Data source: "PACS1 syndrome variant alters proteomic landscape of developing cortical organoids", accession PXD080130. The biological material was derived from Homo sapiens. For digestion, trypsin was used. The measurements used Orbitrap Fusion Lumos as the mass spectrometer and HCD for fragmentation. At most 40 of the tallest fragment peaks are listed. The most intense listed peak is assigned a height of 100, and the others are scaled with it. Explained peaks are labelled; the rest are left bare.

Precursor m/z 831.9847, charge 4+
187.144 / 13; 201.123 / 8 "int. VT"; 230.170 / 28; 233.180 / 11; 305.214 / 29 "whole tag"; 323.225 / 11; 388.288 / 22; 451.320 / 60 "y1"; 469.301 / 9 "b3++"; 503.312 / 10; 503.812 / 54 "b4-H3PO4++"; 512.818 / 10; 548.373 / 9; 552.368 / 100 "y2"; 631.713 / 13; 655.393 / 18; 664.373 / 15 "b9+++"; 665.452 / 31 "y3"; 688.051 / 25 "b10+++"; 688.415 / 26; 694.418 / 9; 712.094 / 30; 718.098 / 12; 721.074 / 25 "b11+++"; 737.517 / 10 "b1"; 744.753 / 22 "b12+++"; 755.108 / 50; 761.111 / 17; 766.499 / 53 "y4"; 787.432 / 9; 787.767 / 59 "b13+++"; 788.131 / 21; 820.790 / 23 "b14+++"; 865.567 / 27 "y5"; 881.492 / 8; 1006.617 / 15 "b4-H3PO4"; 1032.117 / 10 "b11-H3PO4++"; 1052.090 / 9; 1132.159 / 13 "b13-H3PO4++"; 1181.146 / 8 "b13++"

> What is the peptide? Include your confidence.
(tmtpro)-K(tmtpro)AES(ph)PVK(tmtpro)EEAVAEVVTITK(tmtpro), probability 0.99

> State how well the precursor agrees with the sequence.
m/z (calc) = 831.9848; error = -0.1 ppm.

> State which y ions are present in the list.
y1, y2, y3, y4 and y5.